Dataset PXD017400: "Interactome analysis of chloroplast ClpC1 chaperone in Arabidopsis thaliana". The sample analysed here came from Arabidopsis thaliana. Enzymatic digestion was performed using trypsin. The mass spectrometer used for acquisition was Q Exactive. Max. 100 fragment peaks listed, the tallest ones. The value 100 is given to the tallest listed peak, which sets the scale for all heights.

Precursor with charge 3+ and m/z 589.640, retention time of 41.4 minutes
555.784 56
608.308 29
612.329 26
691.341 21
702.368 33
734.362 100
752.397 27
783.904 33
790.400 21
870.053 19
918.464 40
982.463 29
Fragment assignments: y6 at 608.308, y9 at 982.463, y10^2+ at 555.784, y11^2+ at 612.329, y13^2+ at 734.362, y14^2+ at 783.904, y7-CH4SO at 691.341, y9-CH4SO at 918.464, y13-CH4SO^2+ at 702.368
Likeliest peptide: SIVDEIKQVM[Oxidation]TASSSR
Chance of being right: 90%
Mods: oxidation on M10; Monoisotopic mass: 1765.8880 Da; Measured neutral mass: 1765.898 Da; Order taken from the database: S1-I2, D4-E5, Q8-M10, T11-R16